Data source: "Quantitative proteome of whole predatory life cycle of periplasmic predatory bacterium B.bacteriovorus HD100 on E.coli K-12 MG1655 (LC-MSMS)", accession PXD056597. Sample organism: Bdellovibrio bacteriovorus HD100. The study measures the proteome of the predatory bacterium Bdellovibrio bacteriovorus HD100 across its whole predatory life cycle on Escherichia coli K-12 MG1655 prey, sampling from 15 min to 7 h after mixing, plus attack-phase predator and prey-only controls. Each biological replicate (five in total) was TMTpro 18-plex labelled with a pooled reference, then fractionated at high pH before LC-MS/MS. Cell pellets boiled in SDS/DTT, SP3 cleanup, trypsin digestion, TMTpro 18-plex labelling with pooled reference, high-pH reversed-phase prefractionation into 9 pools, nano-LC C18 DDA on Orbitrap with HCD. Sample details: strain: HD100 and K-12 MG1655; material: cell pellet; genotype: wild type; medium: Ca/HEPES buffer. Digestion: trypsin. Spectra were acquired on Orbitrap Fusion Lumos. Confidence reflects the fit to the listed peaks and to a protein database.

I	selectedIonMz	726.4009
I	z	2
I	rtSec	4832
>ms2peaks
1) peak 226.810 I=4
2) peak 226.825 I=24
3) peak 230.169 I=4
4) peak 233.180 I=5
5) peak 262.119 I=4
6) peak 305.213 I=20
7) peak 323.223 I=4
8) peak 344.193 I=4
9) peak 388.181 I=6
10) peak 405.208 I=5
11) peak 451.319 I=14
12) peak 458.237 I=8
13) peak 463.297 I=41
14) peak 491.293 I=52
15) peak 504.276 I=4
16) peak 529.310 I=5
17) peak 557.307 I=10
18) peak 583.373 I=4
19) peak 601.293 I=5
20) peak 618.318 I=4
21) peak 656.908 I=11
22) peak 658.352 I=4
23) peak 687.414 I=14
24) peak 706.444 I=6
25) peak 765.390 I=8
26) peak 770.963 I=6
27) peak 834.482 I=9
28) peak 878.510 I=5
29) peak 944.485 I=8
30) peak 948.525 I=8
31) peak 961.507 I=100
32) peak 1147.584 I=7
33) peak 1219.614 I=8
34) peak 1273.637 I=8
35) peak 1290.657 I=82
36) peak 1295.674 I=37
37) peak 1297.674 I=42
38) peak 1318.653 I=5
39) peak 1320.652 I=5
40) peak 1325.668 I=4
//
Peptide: [TMTpro]-WPVFNVTER, 0.99
Modified residues: a TMTpro tag on the N-terminus | Error: -1.4 ppm | Intensity explained: 52% | Cleavages seen: 5 of 8 | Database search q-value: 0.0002 | Protein match: Putative pyruvate, phosphate dikinase regulatory protein (Bd1093, Q6MNY2) | Position in protein: 248-256 | Species: Bdellovibrio bacteriovorus | Measured neutral mass: 1450.787 Da
Annotated peaks:
mz,ion
262.119,internal-FN
305.213,tag ion
344.193,internal-PVF
388.181,y(3)-17
405.208,y(3)
458.237,internal-PVFN
463.297,a(1)
491.293,b(1)
504.276,y(4)
557.307,internal-PVFNV
601.293,y(5)-17
618.318,y(5)
658.352,internal-PVFNVT
687.414,b(3)
765.390,y(6)
834.482,b(4)
944.485,y(8)-17
948.525,b(5)
961.507,y(8)